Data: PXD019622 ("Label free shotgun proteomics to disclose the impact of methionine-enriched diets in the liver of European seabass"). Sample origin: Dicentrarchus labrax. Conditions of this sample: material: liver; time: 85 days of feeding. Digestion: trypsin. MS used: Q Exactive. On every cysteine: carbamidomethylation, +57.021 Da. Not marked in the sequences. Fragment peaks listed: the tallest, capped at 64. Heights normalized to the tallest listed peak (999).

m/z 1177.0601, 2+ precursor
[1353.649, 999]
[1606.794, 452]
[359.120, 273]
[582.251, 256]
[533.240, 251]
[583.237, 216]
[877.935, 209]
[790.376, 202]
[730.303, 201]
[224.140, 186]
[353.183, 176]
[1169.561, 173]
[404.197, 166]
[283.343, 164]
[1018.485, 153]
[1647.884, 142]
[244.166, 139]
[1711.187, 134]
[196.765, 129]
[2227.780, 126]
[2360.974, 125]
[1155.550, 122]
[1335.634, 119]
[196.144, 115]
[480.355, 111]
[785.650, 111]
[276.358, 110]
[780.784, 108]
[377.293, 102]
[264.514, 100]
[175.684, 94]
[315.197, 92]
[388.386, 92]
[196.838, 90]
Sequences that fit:
1. QIQDDFPGVPTHLDSAVECPK | 90%
PTMs: only the fixed ones | Calculated mass: 2352.1056 Da | Mass error: +0.0 ppm | Cleavages seen: 8 of 20 | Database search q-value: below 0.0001 | Neutral mass: 2352.106 Da | Order not shown by the fragments: Q1-F6, P7-V9, P10-T11, L13-D14, S15-V17, P20-K21
Marked peaks:
224.140,b2-H2O
244.166,y2
353.183,b3-NH3
359.120,QDD internal
404.197,y3
533.240,y4
582.251,b5-H2O
583.237,b5-NH3
730.303,b6-NH3
790.376,y7
1018.485,y9
1155.550,y10
1335.634,b12
1353.649,y12
1606.794,y15